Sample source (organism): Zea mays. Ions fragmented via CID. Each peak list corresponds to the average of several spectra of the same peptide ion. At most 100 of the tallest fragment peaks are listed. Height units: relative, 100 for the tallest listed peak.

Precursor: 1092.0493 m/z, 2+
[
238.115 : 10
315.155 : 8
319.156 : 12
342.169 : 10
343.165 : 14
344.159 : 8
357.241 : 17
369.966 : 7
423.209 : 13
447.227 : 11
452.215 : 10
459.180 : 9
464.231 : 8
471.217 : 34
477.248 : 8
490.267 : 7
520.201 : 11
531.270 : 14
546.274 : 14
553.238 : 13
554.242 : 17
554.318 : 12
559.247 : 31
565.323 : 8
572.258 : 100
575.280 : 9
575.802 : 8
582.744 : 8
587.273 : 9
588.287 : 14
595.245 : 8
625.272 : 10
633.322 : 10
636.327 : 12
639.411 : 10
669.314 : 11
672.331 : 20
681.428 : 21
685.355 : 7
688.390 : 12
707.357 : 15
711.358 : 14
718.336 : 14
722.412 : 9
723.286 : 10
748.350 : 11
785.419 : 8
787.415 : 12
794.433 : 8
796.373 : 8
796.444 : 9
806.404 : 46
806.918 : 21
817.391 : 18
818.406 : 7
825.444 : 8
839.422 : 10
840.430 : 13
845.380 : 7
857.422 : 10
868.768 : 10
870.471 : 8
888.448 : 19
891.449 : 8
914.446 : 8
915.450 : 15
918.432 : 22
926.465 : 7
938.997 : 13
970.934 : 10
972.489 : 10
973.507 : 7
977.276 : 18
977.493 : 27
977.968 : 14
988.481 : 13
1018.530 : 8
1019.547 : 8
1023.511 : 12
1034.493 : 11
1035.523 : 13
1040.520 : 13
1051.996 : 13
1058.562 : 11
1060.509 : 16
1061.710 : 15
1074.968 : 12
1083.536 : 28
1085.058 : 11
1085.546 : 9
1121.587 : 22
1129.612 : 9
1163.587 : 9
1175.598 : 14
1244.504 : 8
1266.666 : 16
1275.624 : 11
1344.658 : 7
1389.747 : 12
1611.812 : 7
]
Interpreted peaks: y5+ 587.273; y6+ +M 718.336; y7+ +V 817.391; y8+ +T 918.432; y10+ +AA 1060.509; y13+ +ANV 1344.658; y16+ +PGL 1611.812; y16++ 806.404; y19++ +IQT 977.493; b3+ +NDI 343.165; b4+ +Q 471.217; b5+ +T 572.258; b6+ +P 669.314; b8+ +GL 839.422; b5-H2O+ 554.242; b19-NH3++ 972.489; a3+ 315.155; precursor-NH3++ 1083.536; y16++ 13C 806.918; y7+ 13C 818.406
Possible identities:
1) NDIQTPGLANVAATVMNLHGF (confidence 0.99)
Modifications: none
Elemental formula: C95H151N27O30S
Matched intensity: 32%
Cleavages seen: 11 of 20
Source protein: 2,3-bisphosphoglycerate-independent phosphoglycerate mutase (P30792)
Location: 523-543
Order not fixed by the main ion series: N1-D2, G7-L8, A9-V11, N17-F21